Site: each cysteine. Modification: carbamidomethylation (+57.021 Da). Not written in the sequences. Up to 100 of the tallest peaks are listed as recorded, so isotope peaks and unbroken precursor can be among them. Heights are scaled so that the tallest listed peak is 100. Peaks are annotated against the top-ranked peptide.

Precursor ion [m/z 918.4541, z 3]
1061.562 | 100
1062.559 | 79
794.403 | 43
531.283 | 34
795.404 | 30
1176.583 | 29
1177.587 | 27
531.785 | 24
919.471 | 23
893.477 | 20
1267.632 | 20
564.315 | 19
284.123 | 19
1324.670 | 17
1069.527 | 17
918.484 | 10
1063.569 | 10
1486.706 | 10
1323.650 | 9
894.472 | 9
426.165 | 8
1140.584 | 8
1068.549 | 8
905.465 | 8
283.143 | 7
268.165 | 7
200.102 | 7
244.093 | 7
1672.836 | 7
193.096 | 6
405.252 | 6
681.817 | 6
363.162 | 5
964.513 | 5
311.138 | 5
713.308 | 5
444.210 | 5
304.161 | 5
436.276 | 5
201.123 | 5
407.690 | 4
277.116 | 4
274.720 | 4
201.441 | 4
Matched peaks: 1061.562 (y9), 1062.559 (y9 M+1), 794.403 (y6), 531.283 (y9^2), 795.404 (y6 M+1), 1176.583 (y10), 1177.587 (y10 M+1), 531.785 (y9^2 M+1), 893.477 (y7), 1267.632 (b11), 564.315 (y4), 284.123 (int. DPA), 1063.569 (y9 M+2), 1486.706 (y12), 1323.650 (y11), 426.165 (int. YFD), 1068.549 (b9), 905.465 (b8), 283.143 (int. YF-CO), 268.165 (int. PAV), 200.102 (int. AQ), 244.093 (int. NE), 405.252 (b3), 964.513 (y8), 311.138 (int. YF), 444.210 (int. SLNE), 304.161 (y2), 201.123 (int. SL), 277.116 (int. EF)
Likeliest peptide: KIYSLNEGYAQYFDPAVTEFLER, 0.99
PTMs: none | Elemental formula: C128H185N29O39 | Backbone bonds with an ion: 12 of 22 | Residues whose order the peaks leave open: K1-Y3, S4-G8, A10-Q11, T18-E19, F20-L21, E22-R23

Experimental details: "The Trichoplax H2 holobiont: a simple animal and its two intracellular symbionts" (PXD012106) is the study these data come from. Species: Trichoplax sp. H2. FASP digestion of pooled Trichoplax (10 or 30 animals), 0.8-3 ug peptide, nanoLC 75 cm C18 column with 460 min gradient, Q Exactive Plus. Recorded for this sample: material: whole animals. Peptides were generated by digestion with trypsin. Note that fragmentation was by HCD.